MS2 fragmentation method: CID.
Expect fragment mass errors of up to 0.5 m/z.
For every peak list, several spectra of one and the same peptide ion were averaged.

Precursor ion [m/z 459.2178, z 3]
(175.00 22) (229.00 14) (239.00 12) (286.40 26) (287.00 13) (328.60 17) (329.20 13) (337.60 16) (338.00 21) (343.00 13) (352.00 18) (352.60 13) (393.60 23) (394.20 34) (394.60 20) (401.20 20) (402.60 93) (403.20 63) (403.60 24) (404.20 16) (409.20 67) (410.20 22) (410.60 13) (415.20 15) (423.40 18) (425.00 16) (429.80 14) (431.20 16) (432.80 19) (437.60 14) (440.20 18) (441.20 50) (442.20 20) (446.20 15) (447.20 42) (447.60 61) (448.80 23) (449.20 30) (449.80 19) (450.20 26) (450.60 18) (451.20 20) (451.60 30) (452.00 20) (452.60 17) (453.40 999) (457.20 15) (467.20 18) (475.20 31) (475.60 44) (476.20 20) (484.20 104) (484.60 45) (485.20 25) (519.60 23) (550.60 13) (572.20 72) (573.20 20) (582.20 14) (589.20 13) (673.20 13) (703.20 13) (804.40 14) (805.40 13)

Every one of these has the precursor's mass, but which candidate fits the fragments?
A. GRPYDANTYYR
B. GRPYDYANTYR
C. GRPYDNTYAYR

Answer: C
b and y ions matched in the spectrum: 7 for A, 7 for B and 17 for C.

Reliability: very high, 99%
Peak assignments: y1+ = 175.00, y2+ = 338.00, y3+ = 409.20, y7++ = 451.60, b7++ = 402.60, b8++ = 484.20, prec-H2O+++ = 453.40, y3+ isotope = 410.20